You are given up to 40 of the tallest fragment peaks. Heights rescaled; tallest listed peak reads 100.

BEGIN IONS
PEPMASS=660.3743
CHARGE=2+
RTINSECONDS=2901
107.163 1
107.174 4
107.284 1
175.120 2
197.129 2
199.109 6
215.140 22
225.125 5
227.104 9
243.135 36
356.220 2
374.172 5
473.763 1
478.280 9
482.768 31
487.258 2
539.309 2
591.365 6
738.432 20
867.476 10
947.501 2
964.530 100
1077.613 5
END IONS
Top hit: ELIPEFLGFVR
Probability correct: 99%
Modifications: none; Monoisotopic mass: 1318.7285 Da; Precursor error: +4.2 ppm; Share of listed intensity explained: 97%; Cleavages seen: 7 of 10; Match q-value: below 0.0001; From protein: Chaperone protein HtpG (htpG, A0A4P6HHB8); Position in protein: 303-313
Fragment annotation:
- 175.120: y(1)
- 199.109: int. PE-CO
- 215.140: a(2)
- 225.125: b(2)-H2O
- 227.104: int. PE
- 243.135: b(2)
- 356.220: b(3)
- 374.172: int. PEF
- 473.763: y(8)-H2O++
- 478.280: y(4)
- 482.768: y(8)++
- 487.258: int. IPEF
- 539.309: y(9)++
- 591.365: y(5)
- 738.432: y(6)
- 867.476: y(7)
- 947.501: y(8)-NH3
- 964.530: y(8)
- 1077.613: y(9)

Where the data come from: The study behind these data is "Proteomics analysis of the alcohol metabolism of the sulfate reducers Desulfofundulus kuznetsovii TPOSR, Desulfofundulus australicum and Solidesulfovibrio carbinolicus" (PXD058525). Proteins were cut into peptides with trypsin. Spectra were acquired by HCD fragmentation; the instrument was Orbitrap Exploris 480.